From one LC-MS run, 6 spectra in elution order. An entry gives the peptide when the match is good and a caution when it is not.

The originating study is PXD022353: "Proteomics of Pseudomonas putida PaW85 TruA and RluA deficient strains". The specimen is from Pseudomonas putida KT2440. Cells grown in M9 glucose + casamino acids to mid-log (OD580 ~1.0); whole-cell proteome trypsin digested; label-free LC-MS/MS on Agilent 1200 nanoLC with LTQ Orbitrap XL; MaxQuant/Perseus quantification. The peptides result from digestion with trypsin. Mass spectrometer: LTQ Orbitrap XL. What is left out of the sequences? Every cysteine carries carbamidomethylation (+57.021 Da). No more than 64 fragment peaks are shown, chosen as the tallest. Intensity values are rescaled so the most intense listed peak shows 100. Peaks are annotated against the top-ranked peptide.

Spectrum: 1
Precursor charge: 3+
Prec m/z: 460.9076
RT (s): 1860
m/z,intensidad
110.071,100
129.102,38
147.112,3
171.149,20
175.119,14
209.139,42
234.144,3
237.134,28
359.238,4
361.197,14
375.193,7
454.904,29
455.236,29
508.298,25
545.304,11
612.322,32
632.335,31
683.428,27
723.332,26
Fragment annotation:
175.119 → y1
359.238 → y3
545.304 → y5
632.335 → y6
612.322 → b6
375.193 → b7²⁺
454.904 → p-H2O³⁺
455.236 → p-NH3³⁺
110.071 → immonium H
What it could be:
* GRVNGQHSADAIR, probability 90%
Elemental formula: C55H93N23O19; From protein: Chaperone protein (PP_2361, Q88KC9)

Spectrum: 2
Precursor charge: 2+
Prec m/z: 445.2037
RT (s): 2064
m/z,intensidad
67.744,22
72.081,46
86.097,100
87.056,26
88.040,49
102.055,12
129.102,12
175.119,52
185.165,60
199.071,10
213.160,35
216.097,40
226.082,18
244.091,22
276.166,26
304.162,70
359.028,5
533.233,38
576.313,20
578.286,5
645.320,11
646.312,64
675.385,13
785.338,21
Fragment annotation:
175.119 → y1
304.162 → y2
533.233 → y4
646.312 → y5
244.091 → b2
226.082 → b2-H2O
87.056 → a1
216.097 → a2
86.097 → immonium L/I
88.040 → immonium D
102.055 → immonium E
What it could be:
* NELNDER, probability 70%

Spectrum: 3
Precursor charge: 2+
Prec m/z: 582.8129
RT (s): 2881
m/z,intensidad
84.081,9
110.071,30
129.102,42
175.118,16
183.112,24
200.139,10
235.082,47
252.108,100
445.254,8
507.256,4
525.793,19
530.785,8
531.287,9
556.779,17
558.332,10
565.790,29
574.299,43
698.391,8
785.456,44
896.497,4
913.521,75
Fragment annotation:
175.118 → y1
445.254 → y4
558.332 → y5
785.456 → y7
913.521 → y8
525.793 → y9²⁺
252.108 → b2
896.497 → y8-NH3
235.082 → b2-NH3
574.299 → p-NH3²⁺
110.071 → immonium H
What it could be:
* NHQNLIQAAR, probability 98%
Elemental formula: C48H81N19O15; From protein: Bifunctional protein HldE (hldE, Q88D93)

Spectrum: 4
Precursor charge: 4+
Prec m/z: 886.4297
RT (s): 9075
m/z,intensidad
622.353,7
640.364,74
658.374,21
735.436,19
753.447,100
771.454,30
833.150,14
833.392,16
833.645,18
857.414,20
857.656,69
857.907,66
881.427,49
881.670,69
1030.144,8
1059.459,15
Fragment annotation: no assignments
What it could be: no reliable match

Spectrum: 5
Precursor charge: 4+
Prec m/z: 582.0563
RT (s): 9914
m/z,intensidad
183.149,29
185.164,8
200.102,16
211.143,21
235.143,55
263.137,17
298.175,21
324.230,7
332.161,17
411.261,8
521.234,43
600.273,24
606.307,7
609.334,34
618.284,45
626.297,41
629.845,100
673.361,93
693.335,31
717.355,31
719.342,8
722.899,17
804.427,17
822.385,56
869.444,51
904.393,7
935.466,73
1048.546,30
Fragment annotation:
606.307 → y5
693.335 → y6
822.385 → y7
935.466 → y8
1048.546 → y9
629.845 → y11²⁺
673.361 → y12²⁺
722.899 → y13²⁺
804.427 → y14²⁺
200.102 → b2
618.284 → b6
717.355 → b7
600.273 → b6-H2O
183.149 → internal PL-CO
211.143 → internal PL
235.143 → internal VY-CO
263.137 → internal VY
298.175 → internal SPL
324.230 → internal PLL
332.161 → internal PYA
411.261 → internal SPLL
What it could be:
* AQSPYAVYVSPLLIESGQHHK picked at isotope +1, probability 90%
Elemental formula: C106H162N28O31

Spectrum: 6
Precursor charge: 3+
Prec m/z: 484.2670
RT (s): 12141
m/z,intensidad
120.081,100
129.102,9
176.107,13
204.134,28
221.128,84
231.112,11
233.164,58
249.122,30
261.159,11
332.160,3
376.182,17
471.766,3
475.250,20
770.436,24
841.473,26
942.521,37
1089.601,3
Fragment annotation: no assignments
What it could be: no reliable match